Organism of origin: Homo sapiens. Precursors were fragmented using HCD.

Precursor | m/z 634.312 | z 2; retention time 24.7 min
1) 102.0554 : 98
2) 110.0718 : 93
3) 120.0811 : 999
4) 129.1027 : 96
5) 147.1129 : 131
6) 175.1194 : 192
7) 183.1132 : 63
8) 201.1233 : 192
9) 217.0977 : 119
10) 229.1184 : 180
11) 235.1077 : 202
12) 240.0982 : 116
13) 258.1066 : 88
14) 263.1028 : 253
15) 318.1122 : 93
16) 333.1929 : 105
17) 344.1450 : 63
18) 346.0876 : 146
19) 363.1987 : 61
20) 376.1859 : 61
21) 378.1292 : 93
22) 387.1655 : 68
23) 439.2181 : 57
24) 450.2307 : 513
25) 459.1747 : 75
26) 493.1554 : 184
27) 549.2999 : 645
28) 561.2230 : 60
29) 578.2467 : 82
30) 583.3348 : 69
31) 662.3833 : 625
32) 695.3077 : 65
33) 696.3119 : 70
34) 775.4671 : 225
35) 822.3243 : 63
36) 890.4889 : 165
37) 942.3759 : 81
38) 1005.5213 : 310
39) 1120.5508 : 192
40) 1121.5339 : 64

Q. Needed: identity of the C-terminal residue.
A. Arginine (R).

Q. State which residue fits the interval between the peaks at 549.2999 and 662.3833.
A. It works out to 113.0834, which fits leucine or isoleucine (L/I) (residue mass 113.0841).

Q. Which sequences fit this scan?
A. FDDDLLVSTSR
Match probability: 99%

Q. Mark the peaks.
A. 120.0811 (imm. F); 175.1194 (y1); 201.1233 (DL-CO internal); 229.1184 (DL internal); 235.1077 (a2); 263.1028 (b2); 344.1450 (DDL internal); 346.0876 (DDD internal); 363.1987 (y3); 378.1292 (b3); 450.2307 (y4); 459.1747 (DDDL internal); 493.1554 (b4); 549.2999 (y5); 662.3833 (y6); 775.4671 (y7); 890.4889 (y8); 1005.5213 (y9); 1120.5508 (y10)

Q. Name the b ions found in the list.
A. b2, b3 and b4.

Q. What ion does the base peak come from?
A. The m/z 120.0811 peak is imm. F, meaning the immonium ion of phenylalanine.

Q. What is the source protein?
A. Retinal rod rhodopsin-sensitive cGMP 3',5'-cyclic phosphodiesterase subunit delta (PDE6D, O43924), residues 134 to 144.